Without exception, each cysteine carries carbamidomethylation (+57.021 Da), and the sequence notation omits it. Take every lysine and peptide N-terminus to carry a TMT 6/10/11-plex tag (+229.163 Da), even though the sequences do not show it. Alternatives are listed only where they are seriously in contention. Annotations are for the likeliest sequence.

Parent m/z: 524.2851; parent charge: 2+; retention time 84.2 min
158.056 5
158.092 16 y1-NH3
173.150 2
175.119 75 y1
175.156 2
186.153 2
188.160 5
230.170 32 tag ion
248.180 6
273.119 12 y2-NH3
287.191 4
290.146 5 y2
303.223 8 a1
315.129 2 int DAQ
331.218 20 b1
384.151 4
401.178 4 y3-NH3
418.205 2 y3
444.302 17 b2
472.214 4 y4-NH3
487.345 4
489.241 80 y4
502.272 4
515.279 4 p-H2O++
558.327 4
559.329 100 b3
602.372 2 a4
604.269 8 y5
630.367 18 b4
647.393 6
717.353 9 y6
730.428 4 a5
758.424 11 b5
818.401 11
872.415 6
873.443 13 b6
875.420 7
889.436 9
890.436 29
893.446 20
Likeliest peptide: TLDAQDR (confidence 99%)
Mods: only the fixed ones
Elemental formula: C40[13C]4H75N12[15N]O16
Intensity explained: 77%
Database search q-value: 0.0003
Taxon: Homo sapiens
Measured neutral mass: 1046.556 Da
Order not shown by the fragments: none

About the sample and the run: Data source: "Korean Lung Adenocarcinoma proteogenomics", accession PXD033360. The biological source of the sample is Homo sapiens. Experimental condition: material: lung tissue; clinical group: never-smoker lung adenocarcinoma without EGFR or ALK alteration; extract: tryptic peptides, high-pH reversed-phase fraction, global proteome; fraction: 20. The digestion used trypsin. Instrument: Q Exactive; fragmentation: HCD.